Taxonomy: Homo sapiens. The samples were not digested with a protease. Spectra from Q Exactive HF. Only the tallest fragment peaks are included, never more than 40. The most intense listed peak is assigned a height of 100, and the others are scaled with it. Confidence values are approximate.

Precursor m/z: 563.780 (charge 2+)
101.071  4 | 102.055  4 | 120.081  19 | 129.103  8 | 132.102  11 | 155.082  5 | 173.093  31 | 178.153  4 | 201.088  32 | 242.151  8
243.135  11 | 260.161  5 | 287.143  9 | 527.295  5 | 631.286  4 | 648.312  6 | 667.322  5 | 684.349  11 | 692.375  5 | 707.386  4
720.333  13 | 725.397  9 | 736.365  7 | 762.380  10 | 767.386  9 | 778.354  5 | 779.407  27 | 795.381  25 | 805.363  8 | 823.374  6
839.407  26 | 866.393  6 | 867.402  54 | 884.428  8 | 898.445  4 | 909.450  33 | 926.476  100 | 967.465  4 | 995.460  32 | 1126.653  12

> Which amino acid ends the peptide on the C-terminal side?
L/I, leucine or isoleucine.

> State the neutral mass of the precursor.
By the relation M = (m/z − 1.00728) × 2, M is 1125.545 Da.

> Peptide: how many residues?
Peptide length = 9 residues.

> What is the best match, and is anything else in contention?
AEFSREFQL - very high

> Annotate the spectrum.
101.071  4 [immonium Q] | 102.055  4 [immonium E] | 120.081  19 [immonium F] | 129.103  8 [none] | 132.102  11 [y_1] | 155.082  5 [none] | 173.093  31 [a_2] | 178.153  4 [none] | 201.088  32 [b_2] | 242.151  8 [y_2-18]
243.135  11 [y_2-17] | 260.161  5 [y_2] | 287.143  9 [b_5-18^2] | 527.295  5 [none] | 631.286  4 [none] | 648.312  6 [none] | 667.322  5 [none] | 684.349  11 [none] | 692.375  5 [y_5] | 707.386  4 [none]
720.333  13 [b_6] | 725.397  9 [none] | 736.365  7 [none] | 762.380  10 [y_6-17] | 767.386  9 [none] | 778.354  5 [none] | 779.407  27 [y_6] | 795.381  25 [none] | 805.363  8 [none] | 823.374  6 [none]
839.407  26 [a_7] | 866.393  6 [none] | 867.402  54 [b_7] | 884.428  8 [none] | 898.445  4 [none] | 909.450  33 [y_7-17] | 926.476  100 [y_7] | 967.465  4 [a_8] | 995.460  32 [b_8] | 1126.653  12 [none]